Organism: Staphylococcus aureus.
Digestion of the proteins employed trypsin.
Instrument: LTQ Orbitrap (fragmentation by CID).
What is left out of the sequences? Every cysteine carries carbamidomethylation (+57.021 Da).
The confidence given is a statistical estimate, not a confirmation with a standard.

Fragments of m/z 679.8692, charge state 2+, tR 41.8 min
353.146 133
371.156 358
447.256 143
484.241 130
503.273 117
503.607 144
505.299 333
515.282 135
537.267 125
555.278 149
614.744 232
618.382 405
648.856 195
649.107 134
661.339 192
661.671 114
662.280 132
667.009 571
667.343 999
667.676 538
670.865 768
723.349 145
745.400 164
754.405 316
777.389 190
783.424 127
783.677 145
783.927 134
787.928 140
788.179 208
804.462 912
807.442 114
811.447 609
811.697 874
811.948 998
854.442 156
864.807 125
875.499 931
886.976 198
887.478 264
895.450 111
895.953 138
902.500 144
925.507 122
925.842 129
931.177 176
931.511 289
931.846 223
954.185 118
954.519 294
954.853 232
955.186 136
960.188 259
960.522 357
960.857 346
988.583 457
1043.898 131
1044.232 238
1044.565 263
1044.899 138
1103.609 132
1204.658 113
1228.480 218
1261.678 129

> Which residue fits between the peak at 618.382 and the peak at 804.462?
A residue mass of 186.079, that of tryptophan (W), matches the observed gap of 186.080.

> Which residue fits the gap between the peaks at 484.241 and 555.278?
Taking the difference yields 71.037, in agreement with alanine (A), residue mass 71.037.

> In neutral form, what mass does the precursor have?
1357.724 Da, which is the difference m/z − 1.00728 multiplied by 2.

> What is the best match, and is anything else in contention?
PGTDLAWLSAVTK
Posterior probability: 99%
Alternative assignments: none

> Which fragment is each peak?
y5 = 505.299, y6 = 618.382, y7 = 804.462, y8 = 875.499, y9 = 988.583, y10 = 1103.609, y11 = 1204.658, y12 = 1261.678, b4 = 371.156, b5 = 484.241, b6 = 555.278, b8 = 854.442, b4-H2O = 353.146, b6-H2O = 537.267, b7-H2O = 723.349, prec-H2O(2+) = 670.865

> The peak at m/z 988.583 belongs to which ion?
Identity of m/z 988.583: y9 - the last 9 residues (LAWLSAVTK), charge 1+.

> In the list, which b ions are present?
b4, b5, b6 and b8.